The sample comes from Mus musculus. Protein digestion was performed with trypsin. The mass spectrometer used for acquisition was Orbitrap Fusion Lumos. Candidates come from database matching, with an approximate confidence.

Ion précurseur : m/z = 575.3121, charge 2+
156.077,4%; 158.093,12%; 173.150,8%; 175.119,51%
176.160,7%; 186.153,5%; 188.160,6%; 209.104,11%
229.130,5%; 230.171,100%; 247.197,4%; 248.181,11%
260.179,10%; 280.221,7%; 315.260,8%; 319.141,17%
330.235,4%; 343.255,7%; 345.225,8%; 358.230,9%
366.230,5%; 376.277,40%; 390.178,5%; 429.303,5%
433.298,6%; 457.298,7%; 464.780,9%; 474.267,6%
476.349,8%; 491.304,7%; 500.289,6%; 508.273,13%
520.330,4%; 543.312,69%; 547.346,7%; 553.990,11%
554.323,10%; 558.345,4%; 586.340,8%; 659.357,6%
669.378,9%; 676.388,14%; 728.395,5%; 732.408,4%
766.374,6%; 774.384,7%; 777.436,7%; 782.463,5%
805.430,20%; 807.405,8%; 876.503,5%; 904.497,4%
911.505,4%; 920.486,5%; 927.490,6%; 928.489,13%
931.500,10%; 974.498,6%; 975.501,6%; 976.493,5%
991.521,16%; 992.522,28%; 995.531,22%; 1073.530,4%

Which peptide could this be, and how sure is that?
(+229.16)-QVEM(+15.99)LER - 90%

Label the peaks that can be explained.
y1-NH3 158.093 | y1 175.119 | tag ion 230.171 | a1 330.235 | b1 358.230 | a2 429.303 | b2 457.298 | p-CH4SO^2+ 543.312 | a3 558.345 | b3 586.340 | b4-CH4SO 669.378 | y6-CH4SO 728.395 | y6-H2O 774.384 | b5-CH4SO 782.463 | b6-CH4SO 911.505 | b6 975.501